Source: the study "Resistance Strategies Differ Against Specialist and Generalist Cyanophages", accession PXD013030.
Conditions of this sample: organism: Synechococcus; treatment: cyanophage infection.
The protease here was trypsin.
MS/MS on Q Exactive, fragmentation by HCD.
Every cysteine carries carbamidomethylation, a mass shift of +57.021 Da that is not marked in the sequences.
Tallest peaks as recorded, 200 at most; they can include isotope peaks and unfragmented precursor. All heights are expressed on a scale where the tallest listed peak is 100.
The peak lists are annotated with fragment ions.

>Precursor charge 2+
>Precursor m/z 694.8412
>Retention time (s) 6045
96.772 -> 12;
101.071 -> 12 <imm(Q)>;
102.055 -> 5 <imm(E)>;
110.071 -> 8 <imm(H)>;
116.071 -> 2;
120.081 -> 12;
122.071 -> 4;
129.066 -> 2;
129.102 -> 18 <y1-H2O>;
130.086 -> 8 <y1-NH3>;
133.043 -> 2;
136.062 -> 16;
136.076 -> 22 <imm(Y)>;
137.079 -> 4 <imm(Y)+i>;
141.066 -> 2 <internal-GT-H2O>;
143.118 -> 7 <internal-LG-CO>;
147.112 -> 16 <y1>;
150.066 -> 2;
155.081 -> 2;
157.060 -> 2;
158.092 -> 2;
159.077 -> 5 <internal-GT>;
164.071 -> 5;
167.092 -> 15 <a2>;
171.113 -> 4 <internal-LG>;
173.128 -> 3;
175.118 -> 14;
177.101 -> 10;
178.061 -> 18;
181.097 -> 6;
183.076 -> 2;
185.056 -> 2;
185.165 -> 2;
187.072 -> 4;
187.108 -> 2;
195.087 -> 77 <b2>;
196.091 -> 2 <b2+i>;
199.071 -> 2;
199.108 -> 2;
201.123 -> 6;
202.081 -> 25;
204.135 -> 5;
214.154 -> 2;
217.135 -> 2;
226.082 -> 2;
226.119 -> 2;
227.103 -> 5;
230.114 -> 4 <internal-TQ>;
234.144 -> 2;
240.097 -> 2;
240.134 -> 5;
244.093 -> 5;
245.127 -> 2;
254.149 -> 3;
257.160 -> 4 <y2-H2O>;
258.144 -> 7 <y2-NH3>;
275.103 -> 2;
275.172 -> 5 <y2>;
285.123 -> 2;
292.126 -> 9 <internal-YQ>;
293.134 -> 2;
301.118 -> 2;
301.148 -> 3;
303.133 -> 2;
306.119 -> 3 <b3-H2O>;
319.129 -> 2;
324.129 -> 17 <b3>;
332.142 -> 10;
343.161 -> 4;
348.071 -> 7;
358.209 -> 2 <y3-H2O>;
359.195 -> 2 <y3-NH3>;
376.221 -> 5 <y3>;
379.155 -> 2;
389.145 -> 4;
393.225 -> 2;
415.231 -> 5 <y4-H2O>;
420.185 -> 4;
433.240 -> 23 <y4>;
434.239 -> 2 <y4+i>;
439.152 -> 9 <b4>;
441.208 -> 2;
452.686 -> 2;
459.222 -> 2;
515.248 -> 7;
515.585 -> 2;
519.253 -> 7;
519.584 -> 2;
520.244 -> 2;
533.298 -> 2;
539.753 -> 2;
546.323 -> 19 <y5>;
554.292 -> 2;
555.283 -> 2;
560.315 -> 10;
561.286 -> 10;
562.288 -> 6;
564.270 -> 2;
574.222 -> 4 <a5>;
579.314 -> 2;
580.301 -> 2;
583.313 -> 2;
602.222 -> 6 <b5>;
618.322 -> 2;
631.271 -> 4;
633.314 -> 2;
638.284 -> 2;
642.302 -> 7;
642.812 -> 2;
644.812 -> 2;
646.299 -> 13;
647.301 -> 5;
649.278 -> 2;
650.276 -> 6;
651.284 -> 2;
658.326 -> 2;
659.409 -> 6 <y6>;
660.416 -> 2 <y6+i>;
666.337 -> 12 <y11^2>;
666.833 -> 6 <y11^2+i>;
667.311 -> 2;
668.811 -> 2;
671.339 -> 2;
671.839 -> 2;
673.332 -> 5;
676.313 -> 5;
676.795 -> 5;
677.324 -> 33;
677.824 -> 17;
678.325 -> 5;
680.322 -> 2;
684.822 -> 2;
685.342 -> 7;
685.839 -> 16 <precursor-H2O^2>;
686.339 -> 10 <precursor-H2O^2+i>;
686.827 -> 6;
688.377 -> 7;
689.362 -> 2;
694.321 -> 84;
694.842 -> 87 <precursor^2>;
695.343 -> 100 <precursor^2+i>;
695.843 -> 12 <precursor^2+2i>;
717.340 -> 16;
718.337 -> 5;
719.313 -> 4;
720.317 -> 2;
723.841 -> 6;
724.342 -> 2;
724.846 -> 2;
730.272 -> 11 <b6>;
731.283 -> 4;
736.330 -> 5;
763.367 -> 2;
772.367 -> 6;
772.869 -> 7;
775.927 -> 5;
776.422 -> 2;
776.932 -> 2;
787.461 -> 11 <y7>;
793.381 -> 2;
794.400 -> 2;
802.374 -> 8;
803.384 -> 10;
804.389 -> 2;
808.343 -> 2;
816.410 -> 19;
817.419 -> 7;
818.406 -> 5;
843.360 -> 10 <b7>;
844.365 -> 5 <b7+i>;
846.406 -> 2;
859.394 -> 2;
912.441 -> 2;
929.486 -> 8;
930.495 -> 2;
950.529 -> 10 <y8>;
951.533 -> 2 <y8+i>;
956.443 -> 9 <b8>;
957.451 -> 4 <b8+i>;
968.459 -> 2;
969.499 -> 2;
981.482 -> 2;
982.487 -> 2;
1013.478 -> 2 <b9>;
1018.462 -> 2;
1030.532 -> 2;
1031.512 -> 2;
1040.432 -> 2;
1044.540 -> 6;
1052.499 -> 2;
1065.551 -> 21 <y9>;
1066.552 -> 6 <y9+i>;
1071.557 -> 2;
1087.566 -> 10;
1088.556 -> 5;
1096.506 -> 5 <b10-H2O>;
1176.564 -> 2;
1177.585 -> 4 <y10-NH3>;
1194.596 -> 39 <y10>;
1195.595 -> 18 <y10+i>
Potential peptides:
1. GHEDYQILGTQK	almost certain
Mods: none | Mass error: -3.8 ppm | Explained intensity: 50%